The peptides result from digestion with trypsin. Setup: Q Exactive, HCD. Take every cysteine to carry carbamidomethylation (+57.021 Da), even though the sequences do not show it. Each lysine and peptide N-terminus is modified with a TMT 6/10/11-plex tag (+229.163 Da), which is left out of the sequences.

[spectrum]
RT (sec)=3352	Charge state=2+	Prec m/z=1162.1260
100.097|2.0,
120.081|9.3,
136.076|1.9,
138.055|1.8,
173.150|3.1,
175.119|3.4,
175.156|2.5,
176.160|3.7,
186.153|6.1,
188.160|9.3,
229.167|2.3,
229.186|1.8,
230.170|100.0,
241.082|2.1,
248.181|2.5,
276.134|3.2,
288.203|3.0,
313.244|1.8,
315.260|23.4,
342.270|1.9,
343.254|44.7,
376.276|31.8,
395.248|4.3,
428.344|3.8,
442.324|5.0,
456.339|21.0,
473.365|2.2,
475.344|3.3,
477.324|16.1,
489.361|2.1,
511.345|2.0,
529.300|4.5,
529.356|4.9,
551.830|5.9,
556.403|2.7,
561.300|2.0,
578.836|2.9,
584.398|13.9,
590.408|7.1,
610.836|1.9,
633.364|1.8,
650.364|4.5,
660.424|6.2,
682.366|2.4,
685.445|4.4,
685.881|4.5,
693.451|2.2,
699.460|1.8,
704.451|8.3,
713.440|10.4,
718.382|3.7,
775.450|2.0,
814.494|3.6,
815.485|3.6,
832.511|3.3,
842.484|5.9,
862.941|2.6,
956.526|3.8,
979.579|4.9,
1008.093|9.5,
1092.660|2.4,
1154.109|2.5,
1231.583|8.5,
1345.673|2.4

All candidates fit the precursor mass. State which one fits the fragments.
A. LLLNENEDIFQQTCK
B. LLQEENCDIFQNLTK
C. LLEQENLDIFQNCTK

Final answer: B, LLQEENCDIFQNLTK. Matches (b and y ions) = 3 for A, 14 for B and 7 for C.

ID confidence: 0.99
Explained peaks:
* 230.17 = tag ion
* 343.25 = b1
* 376.28 = y1
* 315.26 = a1
* 456.34 = b2
* 477.32 = y2
* 584.40 = b3
* 713.44 = b4
* 120.08 = immonium F
* 1231.58 = b8
* 704.45 = y4
* 590.41 = y3
* 842.48 = b5
* 979.58 = y6
* 685.45 = a4
* 428.34 = a2
* 956.53 = b6
* 814.49 = y5-H2O
* 815.49 = y5-NH3
* 832.51 = y5
* 276.13 = int. FQ
* 556.40 = a3
* 1092.66 = y7